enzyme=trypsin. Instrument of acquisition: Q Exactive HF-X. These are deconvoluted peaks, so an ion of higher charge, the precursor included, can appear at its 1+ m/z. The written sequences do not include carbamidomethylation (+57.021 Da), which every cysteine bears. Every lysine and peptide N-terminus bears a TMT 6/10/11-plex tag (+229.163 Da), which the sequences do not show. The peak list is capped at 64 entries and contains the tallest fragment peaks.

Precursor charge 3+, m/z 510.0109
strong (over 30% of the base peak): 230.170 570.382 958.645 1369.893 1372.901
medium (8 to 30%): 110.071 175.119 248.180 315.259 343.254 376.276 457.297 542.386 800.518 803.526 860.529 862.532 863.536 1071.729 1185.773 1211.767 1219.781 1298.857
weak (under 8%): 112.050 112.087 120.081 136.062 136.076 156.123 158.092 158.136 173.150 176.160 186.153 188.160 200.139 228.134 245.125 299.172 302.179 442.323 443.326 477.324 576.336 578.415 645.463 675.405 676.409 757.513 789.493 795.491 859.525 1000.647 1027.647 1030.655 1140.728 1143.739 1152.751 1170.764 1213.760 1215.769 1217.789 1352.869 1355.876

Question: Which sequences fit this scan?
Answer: INLPQKK
Posterior probability: 98%
Competing matches: none

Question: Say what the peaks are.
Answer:
m/z 376.276: y1
m/z 958.645: y4
m/z 1071.729: y5
m/z 1185.773: y6
m/z 343.254: b1
m/z 457.297: b2
m/z 570.382: b3
m/z 795.491: b5
m/z 1152.751: b6
m/z 315.259: a1
m/z 542.386: a3
m/z 230.170: intact tag

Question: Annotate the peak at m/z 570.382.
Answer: That peak, m/z 570.382, is b3: the first 3 residues (INL), charge 1+.

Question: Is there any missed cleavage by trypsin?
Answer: The peptide has 1, after K6.

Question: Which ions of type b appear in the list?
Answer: b1, b2, b3, b5 and b6.

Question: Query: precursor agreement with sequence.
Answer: Since the calculated m/z is 510.0112, the error works out to -0.5 ppm.